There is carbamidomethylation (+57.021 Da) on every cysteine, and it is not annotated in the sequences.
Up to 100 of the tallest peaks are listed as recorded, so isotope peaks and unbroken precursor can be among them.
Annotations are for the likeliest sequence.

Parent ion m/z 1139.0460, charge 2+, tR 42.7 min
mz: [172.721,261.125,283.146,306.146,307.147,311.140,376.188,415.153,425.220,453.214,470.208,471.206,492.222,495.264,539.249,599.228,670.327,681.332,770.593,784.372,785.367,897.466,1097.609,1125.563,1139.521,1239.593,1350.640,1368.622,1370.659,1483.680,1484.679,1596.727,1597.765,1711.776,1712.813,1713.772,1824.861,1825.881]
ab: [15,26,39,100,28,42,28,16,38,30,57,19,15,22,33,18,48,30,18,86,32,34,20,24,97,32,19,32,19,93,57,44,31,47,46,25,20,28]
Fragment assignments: y3 +CYK at 470.208, y5 +SL at 670.327, y6 +N at 784.372, y7 +I at 897.466, y9 +DL at 1125.563, y10 +N at 1239.593, y11 +E at 1368.622, y12 +D at 1483.680, y13 +I at 1596.727, y14 +D at 1711.776, y15 +L at 1824.861, b3 +AAY at 306.146, b4 +F at 453.214, b6 +LD at 681.332, y11-H2O at 1350.640, a4 at 425.220, int. YF-CO at 283.146, int. YF at 311.140, int. FLD at 376.188, int. AYFL at 495.264, int. YFLD at 539.249, b3 M+1 at 307.147, y12 M+1 at 1484.679
Best hit: AAYFLDIDENDLINSLCYK - very strong, 99%
Mods: only the fixed ones; Elemental formula: C102H153N23O34S; Monoisotopic mass: 2276.0671 Da; Bond coverage: 12 of 18; Precursor neutral mass: 2276.077 Da

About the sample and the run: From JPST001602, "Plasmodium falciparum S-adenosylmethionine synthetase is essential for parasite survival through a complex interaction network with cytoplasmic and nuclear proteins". The sample: organism: Plasmodium falciparum; strain: NF54; extract: streptavidin pull-down of biotinylated proteins; method: nanoLC-MS/MS Orbitrap Exploris 480 DDA positive mode. Proteolysis: trypsin. MS2 fragmentation method: HCD.